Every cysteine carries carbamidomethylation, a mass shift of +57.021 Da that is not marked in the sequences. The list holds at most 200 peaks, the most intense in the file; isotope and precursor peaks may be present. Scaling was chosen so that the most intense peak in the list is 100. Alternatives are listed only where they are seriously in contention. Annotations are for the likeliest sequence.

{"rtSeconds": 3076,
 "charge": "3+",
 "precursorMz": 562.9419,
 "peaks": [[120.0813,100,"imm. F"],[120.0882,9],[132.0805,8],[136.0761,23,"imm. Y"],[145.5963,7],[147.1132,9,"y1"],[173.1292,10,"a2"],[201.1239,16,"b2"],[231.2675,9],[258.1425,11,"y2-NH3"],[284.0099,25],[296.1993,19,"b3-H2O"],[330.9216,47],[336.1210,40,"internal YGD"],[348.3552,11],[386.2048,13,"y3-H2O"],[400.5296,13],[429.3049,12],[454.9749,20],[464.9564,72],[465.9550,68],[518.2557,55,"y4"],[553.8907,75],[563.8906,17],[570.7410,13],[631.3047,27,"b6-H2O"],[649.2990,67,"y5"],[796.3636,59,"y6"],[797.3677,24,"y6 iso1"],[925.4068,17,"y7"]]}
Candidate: LSIYGDLEFMNEQK 0.90
Error: +4.0 ppm
Explained intensity: 55%
Protein match: Transmembrane protein 59 (TMEM59, Q9BXS4)
Taxon: Homo sapiens
Observed mass: 1685.804 Da

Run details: The material is from Homo sapiens. The protein sample was treated with trypsin for digestion. These are HCD spectra.